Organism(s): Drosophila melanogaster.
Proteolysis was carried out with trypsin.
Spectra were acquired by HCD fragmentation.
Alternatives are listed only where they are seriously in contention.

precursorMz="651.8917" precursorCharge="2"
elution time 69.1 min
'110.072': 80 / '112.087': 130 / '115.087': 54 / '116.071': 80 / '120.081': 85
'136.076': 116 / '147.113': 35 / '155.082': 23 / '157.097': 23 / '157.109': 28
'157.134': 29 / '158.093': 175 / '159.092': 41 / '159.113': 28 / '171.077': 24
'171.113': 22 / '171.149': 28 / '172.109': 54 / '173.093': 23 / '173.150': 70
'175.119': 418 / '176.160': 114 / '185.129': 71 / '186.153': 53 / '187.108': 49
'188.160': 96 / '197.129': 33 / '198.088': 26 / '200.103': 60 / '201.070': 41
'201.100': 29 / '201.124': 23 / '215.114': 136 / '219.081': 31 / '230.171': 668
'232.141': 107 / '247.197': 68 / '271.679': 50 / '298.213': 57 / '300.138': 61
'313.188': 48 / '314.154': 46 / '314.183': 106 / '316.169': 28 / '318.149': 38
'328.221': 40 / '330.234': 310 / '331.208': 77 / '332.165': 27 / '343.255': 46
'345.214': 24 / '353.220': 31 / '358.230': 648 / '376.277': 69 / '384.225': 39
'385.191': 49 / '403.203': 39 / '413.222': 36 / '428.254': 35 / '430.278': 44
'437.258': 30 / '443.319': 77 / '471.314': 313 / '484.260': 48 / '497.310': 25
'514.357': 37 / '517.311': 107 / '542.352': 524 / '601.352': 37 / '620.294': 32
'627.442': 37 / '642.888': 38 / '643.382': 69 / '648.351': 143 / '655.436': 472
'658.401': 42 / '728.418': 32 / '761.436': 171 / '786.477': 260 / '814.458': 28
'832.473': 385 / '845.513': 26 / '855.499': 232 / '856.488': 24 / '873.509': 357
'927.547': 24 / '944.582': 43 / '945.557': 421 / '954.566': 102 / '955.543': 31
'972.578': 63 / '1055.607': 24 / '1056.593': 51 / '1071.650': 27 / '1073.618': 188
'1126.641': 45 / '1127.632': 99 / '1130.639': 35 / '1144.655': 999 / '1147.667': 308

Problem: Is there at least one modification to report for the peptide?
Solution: Yes, this peptide has a TMT 6/10/11-plex tag on the N-terminus.

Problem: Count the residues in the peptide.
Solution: Its length is 10 residues.

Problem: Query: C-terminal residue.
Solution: Arginine (R)

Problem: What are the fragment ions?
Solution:
whole tag	230.171
b1	358.230
b3	542.352
b4	655.436
y9	945.557
y1	175.119
y8	832.473
b6	873.509
b2	471.314
a1	330.234
b5	786.477
b6-18	855.499
y1-17	158.093
y7	761.436
y6	648.351
y2-17	215.114
immonium R-17	112.087
y2	232.141
y5	517.311
y3-17	314.183
b7-18	954.566
a2	443.319
y3	331.208
IA internal	185.129
prec-17(2+)	643.382
b7	972.578
MSV-18 internal	300.138
IAI internal	298.213
SV internal	187.108
IMS-18 internal	314.154
y4	430.278
a7	944.582
MS-18 internal	201.070
AIMS internal	403.203
MSV internal	318.149
prec-18(2+)	642.888
a3	514.357
a4	627.442
MS internal	219.081
b7-17	955.543
IA-28 internal	157.134
y1-18	157.109
SV-28 internal	159.113
y6-17(2+)	316.169
y8-18	814.458
b8	1071.650
IMS internal	332.165
a6	845.513
y9-18	927.547
b6-17	856.488
VG internal	157.097

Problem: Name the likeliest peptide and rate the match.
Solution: {"(tmt)-QIAIMSVVGR": "secure"}

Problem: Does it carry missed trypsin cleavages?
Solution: Missed sites: 0.

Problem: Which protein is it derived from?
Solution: Mitochondrial import receptor subunit TOM40 homolog 1 (Tom40, Q9U4L6), residues 227 to 236.

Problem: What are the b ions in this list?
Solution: b1, b2, b3, b4, b5, b6, b7 and b8.

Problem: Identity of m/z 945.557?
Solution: The peak at m/z 945.557 is the ion y9, which here means the last 9 residues (IAIMSVVGR), charge 1+.